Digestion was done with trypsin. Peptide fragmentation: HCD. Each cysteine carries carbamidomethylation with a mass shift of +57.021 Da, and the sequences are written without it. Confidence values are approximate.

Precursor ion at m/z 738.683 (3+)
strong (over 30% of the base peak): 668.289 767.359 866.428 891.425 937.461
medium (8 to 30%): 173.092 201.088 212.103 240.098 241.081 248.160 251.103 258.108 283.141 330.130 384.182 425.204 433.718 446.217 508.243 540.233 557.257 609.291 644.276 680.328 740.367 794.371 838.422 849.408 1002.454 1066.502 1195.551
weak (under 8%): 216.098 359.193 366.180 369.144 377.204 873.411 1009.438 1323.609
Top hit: PPTEDQVVAEEQPNATMETK
Chance of being right: 99%
PTMs: none
Elemental formula: C92H148N24O37S
Bonds covered: 15 of 19
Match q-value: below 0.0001
Neutral mass: 2213.027 Da
Order not shown by the fragments: P1-E4, T19-K20
Peak labels:
internal-AT: 173.092
internal-AE: 201.088
internal-PN: 212.103
internal-EQ-H2O: 240.098
y2+: 248.160
internal-EQ: 258.108
internal-PNA: 283.141
internal-AEE: 330.130
y3-H2O+: 359.193
y3+: 377.204
b4+: 425.204
y8++: 446.217
y4+: 508.243
b5+: 540.233
y5+: 609.291
internal-PNATME: 644.276
b6+: 668.289
y6+: 680.328
b7+: 767.359
y7+: 794.371
b8+: 866.428
y8-H2O+: 873.411
y8+: 891.425
b9+: 937.461
y9-NH3+: 1002.454
b10+: 1066.502
b11+: 1195.551
b12+: 1323.609